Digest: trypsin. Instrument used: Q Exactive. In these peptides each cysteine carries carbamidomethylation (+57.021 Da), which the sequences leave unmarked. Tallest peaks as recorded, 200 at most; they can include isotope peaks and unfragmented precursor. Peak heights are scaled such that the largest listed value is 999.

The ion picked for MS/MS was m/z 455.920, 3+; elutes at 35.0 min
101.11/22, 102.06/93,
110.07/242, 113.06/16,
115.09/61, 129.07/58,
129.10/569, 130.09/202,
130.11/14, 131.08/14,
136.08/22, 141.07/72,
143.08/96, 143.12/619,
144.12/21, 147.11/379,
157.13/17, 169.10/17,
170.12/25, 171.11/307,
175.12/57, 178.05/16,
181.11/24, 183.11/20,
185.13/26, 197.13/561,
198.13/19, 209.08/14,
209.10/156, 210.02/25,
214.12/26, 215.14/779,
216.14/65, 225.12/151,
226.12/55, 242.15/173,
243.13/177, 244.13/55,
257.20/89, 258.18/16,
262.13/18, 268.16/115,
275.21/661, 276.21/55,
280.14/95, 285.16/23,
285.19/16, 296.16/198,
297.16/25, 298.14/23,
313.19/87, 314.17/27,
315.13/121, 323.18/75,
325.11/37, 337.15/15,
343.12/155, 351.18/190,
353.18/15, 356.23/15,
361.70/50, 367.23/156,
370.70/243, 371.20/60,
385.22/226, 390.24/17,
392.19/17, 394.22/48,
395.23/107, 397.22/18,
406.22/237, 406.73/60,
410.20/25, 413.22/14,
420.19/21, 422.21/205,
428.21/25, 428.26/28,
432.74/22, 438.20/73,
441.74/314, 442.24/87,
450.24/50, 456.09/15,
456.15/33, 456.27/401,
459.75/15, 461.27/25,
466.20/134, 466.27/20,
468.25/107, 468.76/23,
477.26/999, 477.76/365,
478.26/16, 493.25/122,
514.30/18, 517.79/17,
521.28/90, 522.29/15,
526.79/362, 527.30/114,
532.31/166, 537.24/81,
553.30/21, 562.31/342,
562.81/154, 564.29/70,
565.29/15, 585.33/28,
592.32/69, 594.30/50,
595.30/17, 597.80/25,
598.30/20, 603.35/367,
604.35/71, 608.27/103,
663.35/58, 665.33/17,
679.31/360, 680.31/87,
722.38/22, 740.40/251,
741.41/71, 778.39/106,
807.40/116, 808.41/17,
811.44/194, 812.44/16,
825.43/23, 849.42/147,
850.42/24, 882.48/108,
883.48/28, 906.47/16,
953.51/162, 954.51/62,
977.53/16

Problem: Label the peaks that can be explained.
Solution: y(10)++ (477.26) | a(2) (215.14) | y(2) (275.21) | internal AV-CO (143.12) | y(1)-H2O (129.10) | y(1) (147.11) | y(6) (603.35) | y(10)++ 13C (477.76) | y(11)++ (526.79) | y(12)++ (562.31) | y(9)++ (441.74) | internal AV (171.11) | y(7) (740.40) | y(7)++ (370.70) | imm(H) (110.07) | y(8)++ (406.22) | y(1)-NH3 (130.09) | b(3)-H2O (296.16) | y(8) (811.44) | internal AAAH (351.18) | b(2) (243.13) | internal AVA (242.15) | y(5) (532.31) | y(10) (953.51) | internal AH (209.10) | y(12)++ 13C (562.81) | b(2)-H2O (225.12) | y(11)++ 13C (527.30) | y(9) (882.48) | b(4)-H2O (395.23) | y(10)-H2O++ (468.25) | internal AA (143.08) | internal AAH (280.14) | a(1) (102.06) | y(2)-H2O (257.20) | y(9)++ 13C (442.24) | internal AVAA (313.19) | y(6) 13C (604.35) | y(7) 13C (741.41) | a(2) 13C (216.14) | y(10) 13C (954.51) | internal AA-CO (115.09) | y(7)++ 13C (371.20) | y(8)++ 13C (406.73) | y(2) 13C (276.21) | y(7)-H2O++ (361.70) | precursor-NH3+++ (450.24) | y(9) 13C (883.48) | y(6)-H2O (585.33) | b(3) (314.17) | internal LA (185.13) | internal AAA (214.12) | y(4) (461.27) | b(3)-H2O 13C (297.16) | internal AH-CO (181.11) | y(10)-H2O++ 13C (468.76) | imm(K) (101.11) | y(9)-H2O++ (432.74) | internal AV-CO 13C (144.12) | b(5)-H2O (466.27) | y(8)-H2O++ (397.22) | y(5)-H2O (514.30) | y(3) (390.24) | internal LA-CO (157.13) | y(11)-H2O++ (517.79) | y(8) 13C (812.44) | y(10)++ 13C2 (478.26) | y(2)-NH3 (258.18) | y(1)-H2O 13C (130.11)

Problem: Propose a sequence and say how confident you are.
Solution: ELAVAAAHAAADKK
Estimated confidence: confident
Other contenders: none in contention

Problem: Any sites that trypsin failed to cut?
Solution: 1, after K13.

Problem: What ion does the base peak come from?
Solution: m/z 477.26 is y(10)++: the last 10 residues (AAAHAAADKK), charge 2+.

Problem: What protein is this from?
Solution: Ribosomal silencing factor RsfS (rsfS, A0A9R0UBZ2), residues 9 to 22.

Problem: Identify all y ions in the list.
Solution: y1, y2, y3, y4, y5, y6, y7, y8, y9, y10, y11 and y12.